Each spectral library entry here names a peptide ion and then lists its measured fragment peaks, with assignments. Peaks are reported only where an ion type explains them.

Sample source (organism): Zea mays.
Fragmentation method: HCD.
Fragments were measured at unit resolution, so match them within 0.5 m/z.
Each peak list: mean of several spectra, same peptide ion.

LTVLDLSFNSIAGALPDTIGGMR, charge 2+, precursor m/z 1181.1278
175.16	21% [y1]
197.24	11% [b2-H2O]
215.19	13% [b2]
296.19	25% [b3-H2O]
314.22	13% [b3]
363.27	14% [y3]
420.28	19% [y4]
524.42	17% [b5-H2O]
542.48	14% [b5]
627.40	11% [a6 or y13-H2O^2]
634.47	47% [y6]
635.48	12% [y6 iso1]
637.48	10% [b6-H2O]
846.54	100% [y8]
847.52	37% [y8 iso1]
959.58	41% [y9]
960.59	12% [y9 iso1]
1030.72	18% [y10]
1087.65	65% [y11]
1088.64	24% [y11 iso1]
1158.71	71% [y12]
1159.67	45% [y12 iso1]
1271.77	18% [y13]
1358.85	24% [y14]
1359.83	18% [y14 iso1]
1472.79	24% [y15]
1473.83	18% [y15 iso1]
1620.00	14% [y16]
1621.07	10% [y16 iso1]
1706.98	14% [y17]
1708.03	14% [y17 iso1]
Match confidence: very strong

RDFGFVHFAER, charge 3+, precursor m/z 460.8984
375.28	32% [y3]
476.33	35% [b4]
522.38	100% [y4]
523.33	17% [y4 iso1]
623.42	67% [b5]
624.41	16% [b5 iso1]
659.45	54% [y5]
660.43	15% [y5 iso1]
722.47	58% [b6]
723.45	13% [b6 iso1]
758.51	5% [y6]
831.54	2% [a7]
859.55	4% [b7]
Match confidence: very strong

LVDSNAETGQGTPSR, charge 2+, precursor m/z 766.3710
460.16	29% [y4]
517.22	70% [y5]
932.39	100% [y9]
933.37	28% [y9 iso1]
1003.38	77% [y10]
1004.40	36% [y10 iso1]
1117.47	34% [y11]
1204.51	56% [y12]
1319.52	94% [y13]
1320.53	52% [y13 iso1]
Match confidence: very strong

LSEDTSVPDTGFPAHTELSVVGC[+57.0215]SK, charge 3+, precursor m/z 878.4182
147.14	11% [y1]
173.13	10% [a2]
183.26	11% [b2-H2O]
201.18	13% [b2]
217.15	11% [y2-NH3]
234.16	8% [y2]
325.27	8% [y6^2]
394.35	7% [y3]
451.25	18% [y4]
528.30	8% [b5-H2O]
550.38	12% [y5]
615.38	7% [b6-H2O]
649.46	8% [y6]
693.10	23% [y13^2]
736.51	15% [y7]
766.62	8% [y14^2]
795.23	9% [y15^2]
845.67	27% [y16^2]
849.55	11% [y8]
903.05	12% [y17^2]
940.62	9% [b18-H2O^2]
951.75	100% [y18^2]
978.44	10% [y9]
1001.02	13% [y19^2]
1044.84	9% [y20^2]
1079.60	15% [y10]
1095.24	9% [y21^2]
1152.85	9% [y22^2]
1216.72	11% [y11]
1217.67	7% [y11 iso1]
1384.76	35% [y13]
1385.72	21% [y13 iso1]
Match confidence: very strong